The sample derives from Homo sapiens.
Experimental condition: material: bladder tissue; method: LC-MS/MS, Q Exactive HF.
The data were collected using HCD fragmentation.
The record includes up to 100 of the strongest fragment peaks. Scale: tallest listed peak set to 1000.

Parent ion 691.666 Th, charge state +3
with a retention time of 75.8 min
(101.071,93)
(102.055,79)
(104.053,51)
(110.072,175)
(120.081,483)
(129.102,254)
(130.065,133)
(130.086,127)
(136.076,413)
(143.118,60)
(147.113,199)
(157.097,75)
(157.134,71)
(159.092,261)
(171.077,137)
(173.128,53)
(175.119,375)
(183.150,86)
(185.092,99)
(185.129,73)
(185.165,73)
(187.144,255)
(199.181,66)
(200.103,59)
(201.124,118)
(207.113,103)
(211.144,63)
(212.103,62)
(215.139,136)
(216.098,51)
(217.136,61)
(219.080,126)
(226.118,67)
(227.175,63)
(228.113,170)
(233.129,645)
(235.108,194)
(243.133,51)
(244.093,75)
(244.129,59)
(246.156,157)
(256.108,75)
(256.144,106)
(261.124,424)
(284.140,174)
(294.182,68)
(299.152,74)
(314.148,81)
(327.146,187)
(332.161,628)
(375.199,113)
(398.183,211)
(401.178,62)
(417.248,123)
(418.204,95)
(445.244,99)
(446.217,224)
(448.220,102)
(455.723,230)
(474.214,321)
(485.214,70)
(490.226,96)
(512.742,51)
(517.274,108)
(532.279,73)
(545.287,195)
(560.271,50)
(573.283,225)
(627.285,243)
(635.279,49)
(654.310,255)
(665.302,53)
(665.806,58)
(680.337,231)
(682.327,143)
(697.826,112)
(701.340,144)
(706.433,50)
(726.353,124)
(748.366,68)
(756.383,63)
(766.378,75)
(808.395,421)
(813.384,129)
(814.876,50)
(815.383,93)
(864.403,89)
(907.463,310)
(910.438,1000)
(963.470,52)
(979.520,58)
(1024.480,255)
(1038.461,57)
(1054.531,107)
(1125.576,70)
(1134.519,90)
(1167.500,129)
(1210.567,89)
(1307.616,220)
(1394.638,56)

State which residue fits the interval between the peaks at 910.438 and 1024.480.
The match is asparagine (N): gap 114.042, residue mass 114.043.

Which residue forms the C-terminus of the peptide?
It is arginine (R).

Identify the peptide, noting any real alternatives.
PYAISFSPWNPSVHDEAR
ID confidence: 99%

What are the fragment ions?
y1 +R 175.12
y2 +A 246.16
y3 +E 375.20
y4 +D 490.23
y5 +H 627.29
y5 2+ 314.15
y6 +V 726.35
y7 +S 813.38
y8 +P 910.44
y8 2+ 455.72
y9 +N 1024.48
y9 2+ 512.74
y10 +W 1210.57
y11 +P 1307.62
y11 2+ 654.31
y12 +S 1394.64
y12 2+ 697.83
y14 2+ +SF 814.88
b2 +PY 261.12
b3 +A 332.16
b4 +I 445.24
b5 +S 532.28
b7 +FS 766.38
b7-H2O 748.37
a2 233.13
a4 417.25
internal SP-CO 157.10
internal AI-CO 157.13
internal IS-CO 173.13
internal SP 185.09
internal AI 185.13
internal IS 201.12
internal YA-CO 207.11
internal NP 212.10
internal YA 235.11
internal PW-CO 256.14
internal PW 284.14
internal PWN 398.18
internal SPWN 485.21
immonium E 102.06
immonium H 110.07
immonium F 120.08
immonium Y 136.08
immonium W 159.09
y14 2+ M+1 815.38